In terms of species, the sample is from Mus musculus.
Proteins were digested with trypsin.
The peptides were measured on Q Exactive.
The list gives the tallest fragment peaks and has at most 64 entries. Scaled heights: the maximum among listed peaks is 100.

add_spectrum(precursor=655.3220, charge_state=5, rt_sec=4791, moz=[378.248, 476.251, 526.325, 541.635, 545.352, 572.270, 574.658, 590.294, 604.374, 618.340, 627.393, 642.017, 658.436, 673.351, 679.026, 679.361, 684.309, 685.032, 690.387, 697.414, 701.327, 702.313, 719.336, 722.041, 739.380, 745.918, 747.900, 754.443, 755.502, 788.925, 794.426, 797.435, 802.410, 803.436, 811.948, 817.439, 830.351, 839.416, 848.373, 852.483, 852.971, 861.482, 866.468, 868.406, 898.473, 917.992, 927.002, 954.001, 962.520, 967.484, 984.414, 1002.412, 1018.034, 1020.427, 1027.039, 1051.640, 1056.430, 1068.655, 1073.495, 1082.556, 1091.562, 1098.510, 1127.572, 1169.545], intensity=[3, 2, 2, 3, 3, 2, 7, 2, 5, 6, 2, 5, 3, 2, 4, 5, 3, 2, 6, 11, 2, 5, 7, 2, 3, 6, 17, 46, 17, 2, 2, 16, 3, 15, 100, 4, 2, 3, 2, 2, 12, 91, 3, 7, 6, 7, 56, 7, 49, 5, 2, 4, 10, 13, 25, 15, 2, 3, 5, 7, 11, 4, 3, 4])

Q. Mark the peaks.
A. 811.95 = y13^2, 861.48 = y14^2, 927.00 = y15^2, 962.52 = y16^2, 1027.04 = y17^2, 1051.64 = y9, 803.44 = y13-NH3^2, 1020.43 = b9, 852.97 = y14-NH3^2, 697.41 = y11^2, 1091.56 = y18^2, 1018.03 = y17-H2O^2, 954.00 = y16-NH3^2, 574.66 = y14^3, 1082.56 = y18-H2O^2, 917.99 = y15-H2O^2, 719.34 = b6, 745.92 = y12-NH3^2, 618.34 = y15^3, 604.37 = y10^2, 642.02 = y16^3, 702.31 = b6-NH3, 1002.41 = b9-H2O, 545.35 = y4, 378.25 = y6^2, 541.64 = y13^3, 658.44 = y5, 852.48 = y14-H2O^2, 590.29 = b5, 526.33 = y9^2, 685.03 = y17^3, 848.37 = b7, 476.25 = b4, 701.33 = b6-H2O

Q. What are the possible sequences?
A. TLNFNEEGDAEEAMVDNWRPAQPLKNRK
Probability correct: 99%

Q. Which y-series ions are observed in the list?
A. y4, y5, y6, y9, y10, y11, y13, y14, y15, y16, y17 and y18.